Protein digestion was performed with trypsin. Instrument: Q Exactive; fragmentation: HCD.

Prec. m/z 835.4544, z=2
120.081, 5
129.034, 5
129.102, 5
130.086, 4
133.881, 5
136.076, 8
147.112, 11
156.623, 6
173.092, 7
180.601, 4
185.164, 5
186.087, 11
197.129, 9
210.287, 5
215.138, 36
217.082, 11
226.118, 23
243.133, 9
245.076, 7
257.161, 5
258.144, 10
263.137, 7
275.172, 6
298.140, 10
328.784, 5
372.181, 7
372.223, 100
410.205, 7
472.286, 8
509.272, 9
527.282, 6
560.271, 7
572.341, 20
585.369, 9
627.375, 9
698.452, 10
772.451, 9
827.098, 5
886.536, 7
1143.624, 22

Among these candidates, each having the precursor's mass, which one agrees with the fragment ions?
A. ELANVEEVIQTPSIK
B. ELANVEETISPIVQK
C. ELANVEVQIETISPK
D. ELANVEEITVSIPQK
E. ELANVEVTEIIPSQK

D, peptide ELANVEEITVSIPQK. b and y ion matches: 4 for A, 5 for B, 4 for C, 8 for D and 6 for E.

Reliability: very high, 99%
Peaks accounted for:
| m/z | ion |
|---|---|
| 147.112 | y1 +K |
| 275.172 | y2 +Q |
| 372.223 | y3 +P |
| 572.341 | y5 +SI |
| 772.451 | y7 +TV |
| 1143.624 | y10 +EEI |
| 243.133 | b2 +EL |
| 527.282 | b5 +ANV |
| 129.102 | y1-18 |
| 130.086 | y1-17 |
| 257.161 | y2-18 |
| 258.144 | y2-17 |
| 410.205 | b4-18 |
| 509.272 | b5-18 |
| 215.138 | a2 |
| 186.087 | internal-AN |
| 226.118 | internal-PQ |